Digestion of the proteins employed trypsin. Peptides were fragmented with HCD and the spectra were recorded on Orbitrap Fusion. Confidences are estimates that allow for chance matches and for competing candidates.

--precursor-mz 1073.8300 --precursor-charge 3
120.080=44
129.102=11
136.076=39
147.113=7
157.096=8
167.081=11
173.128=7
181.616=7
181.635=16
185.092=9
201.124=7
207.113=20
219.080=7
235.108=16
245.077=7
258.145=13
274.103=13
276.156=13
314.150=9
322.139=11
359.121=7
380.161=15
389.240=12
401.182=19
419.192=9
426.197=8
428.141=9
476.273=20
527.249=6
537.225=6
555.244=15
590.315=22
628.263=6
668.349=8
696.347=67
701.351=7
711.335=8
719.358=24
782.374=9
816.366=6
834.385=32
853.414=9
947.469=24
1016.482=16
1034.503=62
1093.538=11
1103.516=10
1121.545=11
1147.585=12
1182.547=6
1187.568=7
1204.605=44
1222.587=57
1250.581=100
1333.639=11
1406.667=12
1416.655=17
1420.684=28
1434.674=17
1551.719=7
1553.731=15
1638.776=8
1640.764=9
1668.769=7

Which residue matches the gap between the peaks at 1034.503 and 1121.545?
The spacing of 87.042 matches serine (S), whose residue mass is 87.032.

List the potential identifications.
FSYAARPPSGSEPSFSMSEGLSLDENSLEK
Chance of being right: 0.99

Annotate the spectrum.
y1 = 147.113 | y2 = 276.156 | y3 = 389.240 | y4 = 476.273 | y5 = 590.315 | y6 = 719.358 | y7 = 834.385 | y8 = 947.469 | y10 = 1147.585 | y11 = 1204.605 | y12 = 1333.639 | y13 = 1420.684 | y14 = 1551.719 | b2 = 235.108 | b6 = 696.347 | b10 = 1034.503 | b11 = 1121.545 | b12 = 1250.581 | b14 = 1434.674 | b16 = 1668.769 | y1-H2O = 129.102 | y2-H2O = 258.145 | y6-H2O = 701.351 | b3-H2O = 380.161 | b14-H2O = 1416.655 | a2 = 207.113 | a6 = 668.349 | a11 = 1093.538 | a12 = 1222.587 | a14 = 1406.667 | a16 = 1640.764 | PS-CO internal = 157.096 | PS-H2O internal = 167.081 | LS-CO internal = 173.128 | PS internal = 185.092 | LS internal = 201.124 | SM internal = 219.080 | DE internal = 245.077 | GSE internal = 274.103 | SYA internal = 322.139 | DEN internal = 359.121 | PSFS internal = 419.192 | PPSGS internal = 426.197 | PPSGSE internal = 555.244 | Imm-F = 120.080 | Imm-Y = 136.076

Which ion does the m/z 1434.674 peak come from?
Ion b14 is the peak at m/z 1434.674: the first 14 residues (FSYAARPPSGSEPS), charge 1+.

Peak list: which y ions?
y1, y2, y3, y4, y5, y6, y7, y8, y10, y11, y12, y13 and y14.

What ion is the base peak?
m/z: 1250.581 | Ion: b12 | Description: the first 12 residues (FSYAARPPSGSE), charge 1+